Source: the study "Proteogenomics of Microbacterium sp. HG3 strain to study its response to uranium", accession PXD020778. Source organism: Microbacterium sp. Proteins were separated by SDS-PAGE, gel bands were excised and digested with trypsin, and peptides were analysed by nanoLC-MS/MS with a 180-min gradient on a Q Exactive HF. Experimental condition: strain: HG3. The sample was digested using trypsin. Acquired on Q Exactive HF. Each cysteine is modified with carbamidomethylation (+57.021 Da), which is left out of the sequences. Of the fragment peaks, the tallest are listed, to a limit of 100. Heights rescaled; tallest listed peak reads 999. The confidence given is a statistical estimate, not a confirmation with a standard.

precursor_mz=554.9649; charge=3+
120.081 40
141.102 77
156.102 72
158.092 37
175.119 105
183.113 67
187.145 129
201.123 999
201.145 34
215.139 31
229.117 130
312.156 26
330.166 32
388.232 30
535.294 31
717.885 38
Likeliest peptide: DITLDTARELFAAAR (90%)
Modifications: none
Chemical formula: C72H119N21O24
Monoisotopic mass: 1661.8737 Da
Backbone bonds with an ion: 5 of 14
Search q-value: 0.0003
Precursor neutral mass: 1661.873 Da
Peak assignments:
- 175.119: y(1) +R
- 388.232: y(4) +AAA
- 535.294: y(5) +F
- 717.885: y(13)++
- 229.117: b(2) +DI
- 330.166: b(3) +T
- 158.092: y(1)-NH3
- 312.156: b(3)-H2O
- 201.123: a(2)
- 187.145: internal IT-CO
- 215.139: internal IT
- 120.081: imm(F)